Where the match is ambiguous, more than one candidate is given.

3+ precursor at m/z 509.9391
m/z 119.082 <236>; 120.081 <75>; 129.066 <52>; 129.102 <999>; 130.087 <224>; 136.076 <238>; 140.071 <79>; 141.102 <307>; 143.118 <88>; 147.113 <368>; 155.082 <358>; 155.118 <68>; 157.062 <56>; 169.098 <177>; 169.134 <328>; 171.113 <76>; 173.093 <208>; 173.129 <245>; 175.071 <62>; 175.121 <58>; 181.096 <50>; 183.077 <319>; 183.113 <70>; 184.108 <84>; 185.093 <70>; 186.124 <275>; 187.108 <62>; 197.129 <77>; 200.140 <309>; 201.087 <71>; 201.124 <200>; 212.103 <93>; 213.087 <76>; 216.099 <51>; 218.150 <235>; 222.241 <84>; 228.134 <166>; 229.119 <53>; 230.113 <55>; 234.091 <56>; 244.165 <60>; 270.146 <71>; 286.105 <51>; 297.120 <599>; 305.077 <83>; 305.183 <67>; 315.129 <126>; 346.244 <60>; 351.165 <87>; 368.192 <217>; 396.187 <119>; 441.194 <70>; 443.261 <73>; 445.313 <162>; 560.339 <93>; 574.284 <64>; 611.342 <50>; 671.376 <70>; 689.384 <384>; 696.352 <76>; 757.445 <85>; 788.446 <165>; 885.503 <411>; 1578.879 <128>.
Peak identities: 129.10 [y1-H2O] | 297.12 [b3-H2O] | 885.50 [y8] | 689.38 [y6] | 147.11 [y1] | 183.08 [b2-H2O] | 200.14 [y2-H2O] | 218.15 [y2] | 130.09 [y1-NH3] | 173.09 [a2] | 201.12 [y2-NH3] | 788.45 [y7] | 445.31 [y4] | 315.13 [b3] | 396.19 [b4-H2O] | 560.34 [y5] | 443.26 [y8²⁺] | 201.09 [b2] | 671.38 [y6-H2O] | 346.24 [y3]
Leading candidate: EANVQTPVEDVKAK
Match confidence: very high, 99%
Alternative assignments: none close
Chemical formula: C65H110N18O24
Theoretical neutral mass: 1526.7940 Da
Error: +0.9 ppm
Residues the ladder does not order: E1-A2, V4-T6

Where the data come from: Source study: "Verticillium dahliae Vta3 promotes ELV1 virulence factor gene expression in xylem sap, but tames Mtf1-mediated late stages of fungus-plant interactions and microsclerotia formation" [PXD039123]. Species: Verticillium dahliae JR2. Sample details: strain: JR2; material: mycelium; medium: potato dextrose medium; time: 5 days growth; extract: GFP-Trap pull-down eluate. Digestion enzyme: trypsin. Analysis was carried out on Q Exactive HF. Fragments with a clear isotope pattern were recalculated as singly charged ions.